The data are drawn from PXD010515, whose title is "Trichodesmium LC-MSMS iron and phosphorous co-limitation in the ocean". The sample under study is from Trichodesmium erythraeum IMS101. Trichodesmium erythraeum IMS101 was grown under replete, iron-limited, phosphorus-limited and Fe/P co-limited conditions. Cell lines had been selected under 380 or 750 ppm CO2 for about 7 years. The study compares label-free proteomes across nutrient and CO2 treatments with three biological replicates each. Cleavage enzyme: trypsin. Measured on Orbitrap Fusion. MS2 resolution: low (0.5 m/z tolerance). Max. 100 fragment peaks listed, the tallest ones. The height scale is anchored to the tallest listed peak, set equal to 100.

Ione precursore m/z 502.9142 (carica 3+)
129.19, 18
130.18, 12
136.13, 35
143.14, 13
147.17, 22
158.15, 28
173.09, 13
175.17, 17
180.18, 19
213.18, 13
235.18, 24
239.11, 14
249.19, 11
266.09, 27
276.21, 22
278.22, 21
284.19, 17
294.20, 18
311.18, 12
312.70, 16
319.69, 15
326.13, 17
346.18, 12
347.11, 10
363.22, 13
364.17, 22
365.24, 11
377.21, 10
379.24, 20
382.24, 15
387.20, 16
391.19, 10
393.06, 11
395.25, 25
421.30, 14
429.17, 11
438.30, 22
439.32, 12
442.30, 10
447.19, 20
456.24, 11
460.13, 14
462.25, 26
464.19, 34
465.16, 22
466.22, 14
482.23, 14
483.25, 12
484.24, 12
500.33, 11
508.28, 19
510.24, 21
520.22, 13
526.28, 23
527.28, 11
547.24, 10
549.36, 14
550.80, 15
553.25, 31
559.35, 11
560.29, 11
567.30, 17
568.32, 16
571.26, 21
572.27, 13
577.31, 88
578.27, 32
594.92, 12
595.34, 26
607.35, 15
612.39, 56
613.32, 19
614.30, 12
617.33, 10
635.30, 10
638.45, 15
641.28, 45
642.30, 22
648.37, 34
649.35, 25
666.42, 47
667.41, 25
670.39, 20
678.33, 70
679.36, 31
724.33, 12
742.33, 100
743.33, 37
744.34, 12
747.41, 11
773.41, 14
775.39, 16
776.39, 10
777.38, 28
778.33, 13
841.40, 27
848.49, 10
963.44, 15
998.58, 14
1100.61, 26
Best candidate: GVHTSIAVTDM[Oxidation]TMK, 95%
Mods: oxidation on M11 | Chemical formula: C62H107N17O22S2 | Calculated monoisotopic mass: 1505.7218 Da | Precursor error: -0.7 ppm | Share of listed intensity explained: 37% | Bonds covered: 11 of 13 | Measured neutral mass: 1505.721 Da
Matched peaks:
m/z 742.33: y6
m/z 577.31: b6-H2O
m/z 666.42: b7
m/z 641.28: y5
m/z 743.33: y6+i
m/z 648.37: b7-H2O
m/z 464.19: b5-H2O
m/z 578.27: b6-H2O+i
m/z 841.40: y7
m/z 595.34: b6
m/z 667.41: b7+i
m/z 395.25: b4
m/z 526.28: y4
m/z 276.21: b3-H2O
m/z 642.30: y5+i
m/z 147.17: y1
m/z 278.22: y2
m/z 379.24: y3
m/z 508.28: y4-H2O
m/z 294.20: b3
m/z 607.35: y11^2
m/z 482.23: b5
m/z 421.30: y7^2
m/z 724.33: y6-H2O
m/z 377.21: b4-H2O
m/z 848.49: b9-H2O